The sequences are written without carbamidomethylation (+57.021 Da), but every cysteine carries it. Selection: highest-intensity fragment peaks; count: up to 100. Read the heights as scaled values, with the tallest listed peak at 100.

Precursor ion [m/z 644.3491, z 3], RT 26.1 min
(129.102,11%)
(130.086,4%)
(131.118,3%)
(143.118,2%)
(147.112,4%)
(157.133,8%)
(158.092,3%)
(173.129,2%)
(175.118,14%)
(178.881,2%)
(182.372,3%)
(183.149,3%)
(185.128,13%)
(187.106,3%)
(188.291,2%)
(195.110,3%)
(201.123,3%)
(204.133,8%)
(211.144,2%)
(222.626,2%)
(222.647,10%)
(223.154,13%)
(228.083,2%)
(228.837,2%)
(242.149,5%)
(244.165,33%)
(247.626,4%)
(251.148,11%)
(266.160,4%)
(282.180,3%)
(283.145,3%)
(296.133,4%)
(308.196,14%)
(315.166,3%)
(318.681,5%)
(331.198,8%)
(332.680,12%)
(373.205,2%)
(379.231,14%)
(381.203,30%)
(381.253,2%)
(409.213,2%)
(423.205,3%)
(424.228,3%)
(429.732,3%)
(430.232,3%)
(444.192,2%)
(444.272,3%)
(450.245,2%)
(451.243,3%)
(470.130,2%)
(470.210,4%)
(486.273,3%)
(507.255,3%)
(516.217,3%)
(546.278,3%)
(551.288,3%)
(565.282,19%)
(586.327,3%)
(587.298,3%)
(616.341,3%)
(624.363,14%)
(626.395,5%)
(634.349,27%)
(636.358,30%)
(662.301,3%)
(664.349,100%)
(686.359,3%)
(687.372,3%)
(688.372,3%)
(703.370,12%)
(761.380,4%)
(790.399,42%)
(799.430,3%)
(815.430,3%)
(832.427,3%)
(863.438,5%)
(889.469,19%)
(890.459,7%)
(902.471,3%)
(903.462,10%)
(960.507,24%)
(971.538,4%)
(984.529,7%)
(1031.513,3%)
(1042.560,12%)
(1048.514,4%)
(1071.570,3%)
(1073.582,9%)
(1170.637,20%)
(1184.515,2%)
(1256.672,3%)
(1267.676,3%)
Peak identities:
y1-H2O	129.102
y1-NH3	130.086
y1	147.112
internal LA-CO	157.133
internal PL-CO	183.149
internal LA	185.128
y3²⁺	187.106
internal PP	195.110
internal PL	211.144
internal AAV	242.149
b4²⁺	247.626
internal PLA	282.180
b5²⁺	283.145
internal PPL	308.196
b6²⁺	332.680
y3	373.205
internal PPLA	379.231
b7²⁺	381.203
b3	423.205
b8²⁺	429.732
b9²⁺	486.273
b5	565.282
y5	616.341
y12²⁺	634.349
a6	636.358
b6	664.349
y6	703.370
y7	790.399
y8	889.469
y9	960.507
b9	971.538
b10	1042.560
y10	1073.582
y11	1170.637
y12	1267.676
Best candidate: RHEAAVPPLAVSSSRPEK [near certain, 99%]
Modifications: none
Formula: C83H139N27O26
Error: -6.7 ppm
Bonds covered: 13 of 17
Protein: Zinc finger CCCH domain-containing protein 14 (Zc3h14, Q8BJ05)
Location: 109-126
Observed mass: 1930.025 Da

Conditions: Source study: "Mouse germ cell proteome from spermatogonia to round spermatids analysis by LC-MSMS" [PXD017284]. Sample species: Mus musculus. Conditions of this sample: material: male germ cells; fraction: fraction 4. Protein digestion was performed with trypsin. The peptide ions were fragmented by HCD; the mass spectrometer was Q Exactive HF.